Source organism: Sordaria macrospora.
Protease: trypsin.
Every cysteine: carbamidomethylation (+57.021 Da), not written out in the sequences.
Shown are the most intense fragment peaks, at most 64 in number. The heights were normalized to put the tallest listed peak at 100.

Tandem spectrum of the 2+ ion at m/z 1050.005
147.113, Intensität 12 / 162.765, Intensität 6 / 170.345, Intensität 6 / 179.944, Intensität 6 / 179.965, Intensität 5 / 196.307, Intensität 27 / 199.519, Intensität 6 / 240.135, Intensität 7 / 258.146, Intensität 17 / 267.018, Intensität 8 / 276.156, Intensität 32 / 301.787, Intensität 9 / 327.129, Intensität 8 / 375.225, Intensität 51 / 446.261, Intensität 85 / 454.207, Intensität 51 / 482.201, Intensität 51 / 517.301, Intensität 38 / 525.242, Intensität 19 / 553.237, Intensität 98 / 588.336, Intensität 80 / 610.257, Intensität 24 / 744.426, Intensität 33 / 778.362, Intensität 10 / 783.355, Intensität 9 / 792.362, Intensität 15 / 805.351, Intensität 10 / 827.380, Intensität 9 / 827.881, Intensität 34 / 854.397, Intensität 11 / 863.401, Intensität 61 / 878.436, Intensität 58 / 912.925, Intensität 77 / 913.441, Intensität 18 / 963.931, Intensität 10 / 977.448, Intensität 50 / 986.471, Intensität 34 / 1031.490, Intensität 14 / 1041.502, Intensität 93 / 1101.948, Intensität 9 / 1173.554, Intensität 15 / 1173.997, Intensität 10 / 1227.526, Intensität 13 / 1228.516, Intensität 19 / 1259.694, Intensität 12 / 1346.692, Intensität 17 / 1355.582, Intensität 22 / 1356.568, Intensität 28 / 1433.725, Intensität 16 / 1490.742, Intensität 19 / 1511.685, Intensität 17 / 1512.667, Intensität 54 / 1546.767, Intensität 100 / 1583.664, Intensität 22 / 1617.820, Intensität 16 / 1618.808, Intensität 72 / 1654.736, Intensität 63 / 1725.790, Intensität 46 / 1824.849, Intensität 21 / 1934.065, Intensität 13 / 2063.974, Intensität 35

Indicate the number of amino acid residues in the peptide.
The peptide has 22 residues.

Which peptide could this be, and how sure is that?
GASEHAGGSSKEEQGVAAAVEK - very high, 99%

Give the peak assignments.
[(147.113, "y1"), (258.146, "y2-H2O"), (276.156, "y2"), (327.129, "b4-H2O"), (375.225, "y3"), (446.261, "y4"), (454.207, "a5"), (482.201, "b5"), (517.301, "y5"), (525.242, "a6"), (553.237, "b6"), (588.336, "y6"), (610.257, "b7"), (744.426, "y8"), (783.355, "b17-NH3(2+)"), (827.380, "b18(2+)"), (1041.502, "prec-NH3(2+)"), (1227.526, "b13"), (1355.582, "b14"), (1511.685, "b16"), (1546.767, "y16"), (1617.820, "y17")]

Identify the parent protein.
Uncharacterized protein (SMACR_00375, A0A8S8ZR88), residues 78 to 99.

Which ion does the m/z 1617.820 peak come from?
m/z 1617.820 represents y17, namely the last 17 residues (AGGSSKEEQGVAAAVEK), charge 1+.

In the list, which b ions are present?
b5, b6, b7, b13, b14, b16 and b18.